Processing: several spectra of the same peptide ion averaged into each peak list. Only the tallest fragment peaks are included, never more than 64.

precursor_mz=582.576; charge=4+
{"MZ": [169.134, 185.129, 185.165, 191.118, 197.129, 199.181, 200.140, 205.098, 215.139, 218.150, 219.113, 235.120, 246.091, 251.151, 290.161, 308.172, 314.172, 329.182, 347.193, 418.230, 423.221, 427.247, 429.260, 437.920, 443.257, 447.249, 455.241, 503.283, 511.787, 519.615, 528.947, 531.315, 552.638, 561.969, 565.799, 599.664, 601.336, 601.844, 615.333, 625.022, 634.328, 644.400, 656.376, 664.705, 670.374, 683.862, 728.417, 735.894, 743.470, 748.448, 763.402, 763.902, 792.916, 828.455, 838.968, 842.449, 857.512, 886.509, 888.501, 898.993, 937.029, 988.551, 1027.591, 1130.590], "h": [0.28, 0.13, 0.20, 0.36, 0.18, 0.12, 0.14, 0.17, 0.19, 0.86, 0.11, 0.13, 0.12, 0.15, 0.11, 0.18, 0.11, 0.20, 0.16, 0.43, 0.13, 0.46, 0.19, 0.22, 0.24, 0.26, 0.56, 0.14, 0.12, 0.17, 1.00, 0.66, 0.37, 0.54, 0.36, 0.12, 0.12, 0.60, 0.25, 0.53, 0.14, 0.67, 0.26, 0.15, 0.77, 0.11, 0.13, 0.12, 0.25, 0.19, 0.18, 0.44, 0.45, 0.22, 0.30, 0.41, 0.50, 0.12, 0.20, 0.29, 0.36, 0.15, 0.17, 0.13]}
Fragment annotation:
528.947,b15+++
218.150,y2
670.374,b13++
644.400,y6
531.315,y5
601.844,b12++
455.241,b4
561.969,b16+++
625.022,y18+++
857.512,y8
427.247,a4
792.916,b15++
418.230,y4
842.449,b16++
937.029,y18++
838.968,y16++
898.993,b17++
169.134,internal-PV-CO
447.249,b13+++
743.470,y7
329.182,y3-H2O
888.501,y17++
429.260,y8++
197.129,internal-PV
308.172,internal-GIH
205.098,b2
347.193,y3
251.151,internal-IH
988.551,y9
200.140,y2-H2O
503.283,y19++++
185.129,internal-LA
235.120,internal-HP
599.664,b17+++
246.091,internal-MN
735.894,b14++
314.172,internal-LAE
Sequences that fit: {"FGIHPVAGRLPGHMNVLLAEAK": "99%"}
Formula: C106H171N31O26S
Matched intensity: 71%
Cleavages seen: 14 of 21
Species: Escherichia coli
Order not fixed by the main ion series: F1-G2, A7-G12, A21-K22

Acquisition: Sampled organism(s): Escherichia coli. The technique used to fragment the peptides was HCD.